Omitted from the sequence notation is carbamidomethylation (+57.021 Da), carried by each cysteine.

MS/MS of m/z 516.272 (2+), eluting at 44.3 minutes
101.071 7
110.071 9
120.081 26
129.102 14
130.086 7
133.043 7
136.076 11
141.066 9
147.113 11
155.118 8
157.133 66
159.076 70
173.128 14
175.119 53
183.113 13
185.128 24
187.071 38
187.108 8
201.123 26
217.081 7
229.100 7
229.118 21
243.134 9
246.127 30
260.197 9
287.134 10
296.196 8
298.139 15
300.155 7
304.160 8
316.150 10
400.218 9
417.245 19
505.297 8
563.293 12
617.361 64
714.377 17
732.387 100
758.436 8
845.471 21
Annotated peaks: 157.133 [internal AI-CO], 159.076 [a2], 173.128 [internal TV-CO], 175.119 [y1], 183.113 [internal TV-H2O], 185.128 [internal AI], 187.071 [b2], 201.123 [internal TV], 217.081 [internal DT], 229.118 [internal ID], 243.134 [internal IE], 287.134 [y2-NH3], 298.139 [internal DTV-H2O], 300.155 [b3], 304.160 [y2], 316.150 [internal DTV], 400.218 [y3-NH3], 417.245 [y3], 617.361 [y5], 714.377 [y6-H2O], 732.387 [y6], 845.471 [y7]
Match: DAIDTVIER
Probability correct: 99%
Mods: none | Molecular formula: C43H74N12O17 | Matched intensity: 76% | Bond coverage: 6 of 8 | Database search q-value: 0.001 | Protein: GTPase Der (der, Q31KP9) | Precursor neutral mass: 1030.529 Da | Order taken from the database: D1-A2, T5-V6

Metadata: Sample from Synechococcus elongatus PCC 7942 = FACHB-805. Sample details: strain: PCC 7942; material: isolated thylakoid membranes; genotype: wild type; medium: BG11; treatment: growth light (40 µmol photons m-2 s-1); time: 14 days. The protease here was trypsin. The instrument in this experiment was Q Exactive.